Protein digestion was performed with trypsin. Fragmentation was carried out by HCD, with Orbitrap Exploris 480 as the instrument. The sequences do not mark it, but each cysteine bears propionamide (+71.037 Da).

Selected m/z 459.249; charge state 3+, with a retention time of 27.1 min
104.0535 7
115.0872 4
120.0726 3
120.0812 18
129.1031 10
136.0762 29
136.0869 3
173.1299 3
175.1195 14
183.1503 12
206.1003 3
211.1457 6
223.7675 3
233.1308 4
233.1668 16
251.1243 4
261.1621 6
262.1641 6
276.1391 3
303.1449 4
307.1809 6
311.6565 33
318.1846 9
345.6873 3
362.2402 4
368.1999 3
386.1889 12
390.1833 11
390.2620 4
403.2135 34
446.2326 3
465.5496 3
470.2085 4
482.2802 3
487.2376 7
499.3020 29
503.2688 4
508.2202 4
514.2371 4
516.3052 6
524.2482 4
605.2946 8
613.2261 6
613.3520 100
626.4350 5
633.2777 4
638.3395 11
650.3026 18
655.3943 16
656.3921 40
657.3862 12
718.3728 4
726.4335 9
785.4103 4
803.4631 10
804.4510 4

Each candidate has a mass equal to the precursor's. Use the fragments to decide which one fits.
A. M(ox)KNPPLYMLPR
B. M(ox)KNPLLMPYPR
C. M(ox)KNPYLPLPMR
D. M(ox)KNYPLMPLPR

C - M(ox)KNPYLPLPMR. Counting the matched b and y ions gives 5 for A, 4 for B, 10 for C and 7 for D.

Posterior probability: 99%
Fragment annotation: {"104.0535": "immonium M", "136.0762": "immonium Y", "175.1195": "y1", "183.1503": "int LP-CO", "211.1457": "int LP", "276.1391": "b2", "307.1809": "y5 2+", "386.1889": "y3-NH3", "390.1833": "b3", "403.2135": "y3", "470.2085": "b4-NH3", "487.2376": "b4", "516.3052": "y4", "613.3520": "y5", "633.2777": "b5-NH3", "650.3026": "b5", "726.4335": "y6"}